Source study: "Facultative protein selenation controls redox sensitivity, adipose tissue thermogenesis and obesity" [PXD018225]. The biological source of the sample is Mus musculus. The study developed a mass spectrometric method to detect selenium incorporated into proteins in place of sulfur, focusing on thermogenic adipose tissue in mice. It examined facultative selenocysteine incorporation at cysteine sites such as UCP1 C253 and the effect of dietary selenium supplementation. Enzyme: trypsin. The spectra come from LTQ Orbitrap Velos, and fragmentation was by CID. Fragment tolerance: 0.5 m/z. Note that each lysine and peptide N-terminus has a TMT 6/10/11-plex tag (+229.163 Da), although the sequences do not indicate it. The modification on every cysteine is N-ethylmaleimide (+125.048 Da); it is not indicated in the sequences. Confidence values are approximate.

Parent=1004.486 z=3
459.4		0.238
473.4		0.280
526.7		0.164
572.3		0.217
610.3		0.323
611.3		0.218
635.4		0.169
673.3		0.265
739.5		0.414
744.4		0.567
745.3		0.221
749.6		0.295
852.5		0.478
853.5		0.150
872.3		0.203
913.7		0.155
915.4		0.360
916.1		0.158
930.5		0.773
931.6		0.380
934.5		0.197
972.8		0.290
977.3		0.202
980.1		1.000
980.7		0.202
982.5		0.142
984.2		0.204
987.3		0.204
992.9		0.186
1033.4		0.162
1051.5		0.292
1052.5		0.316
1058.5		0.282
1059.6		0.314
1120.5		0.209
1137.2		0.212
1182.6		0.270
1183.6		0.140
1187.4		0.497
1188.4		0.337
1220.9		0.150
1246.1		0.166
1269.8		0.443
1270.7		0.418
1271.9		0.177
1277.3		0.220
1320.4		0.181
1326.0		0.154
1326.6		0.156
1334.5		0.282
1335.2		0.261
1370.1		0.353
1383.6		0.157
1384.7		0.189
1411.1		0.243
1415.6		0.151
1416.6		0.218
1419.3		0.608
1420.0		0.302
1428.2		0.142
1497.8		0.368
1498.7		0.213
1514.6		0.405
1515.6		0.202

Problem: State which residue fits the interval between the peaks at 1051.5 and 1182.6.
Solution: Difference 131.1, in line with methionine (M) (residue mass 131.0).

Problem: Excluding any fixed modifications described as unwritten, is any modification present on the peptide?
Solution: No, none.

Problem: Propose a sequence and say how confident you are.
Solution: NDITAWQECVNNSMAQLEHQAVR
ID confidence: firm, 99%

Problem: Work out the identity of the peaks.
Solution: b2 at 459.4 | y4 at 473.4 | b3 at 572.3 | y5 at 610.3 | y11^2 at 635.4 | b4 at 673.3 | y6 at 739.5 | b5 at 744.4 | b5 M+1 at 745.3 | y13^2 at 749.6 | y7 at 852.5 | y7 M+1 at 853.5 | b12^2 at 872.3 | b13^2 at 915.4 | b6 at 930.5 | b6 M+1 at 931.6 | y8 or b14^2 at 980.7 | y9 at 1051.5 | b7 at 1058.5 | b17^2 at 1137.2 | y10 at 1182.6 | y10 M+1 at 1183.6 | b8 at 1187.4 | b8 M+1 at 1188.4 | y20^2 at 1220.9 | y11 or b19^2 at 1269.8 | y21^2 at 1277.3 | y22^2 or b20^2 at 1334.5 | b21^2 at 1370.1 | y12 at 1383.6 | b9 at 1415.6 | b22^2 at 1419.3 | y13 at 1497.8 | y13 M+1 at 1498.7 | b10 at 1514.6 | b10 M+1 at 1515.6

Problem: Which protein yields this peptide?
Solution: Pre-mRNA-splicing factor SPF27 (Bcas2, Q9D287), residues 98 to 120.

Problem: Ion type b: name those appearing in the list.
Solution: b2, b3, b4, b5, b6, b7, b8, b9, b10, b12, b13, b17, b21 and b22.

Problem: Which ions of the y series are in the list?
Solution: y4, y5, y6, y7, y9, y10, y11, y12, y13, y20 and y21.

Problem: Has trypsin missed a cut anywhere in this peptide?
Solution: Zero.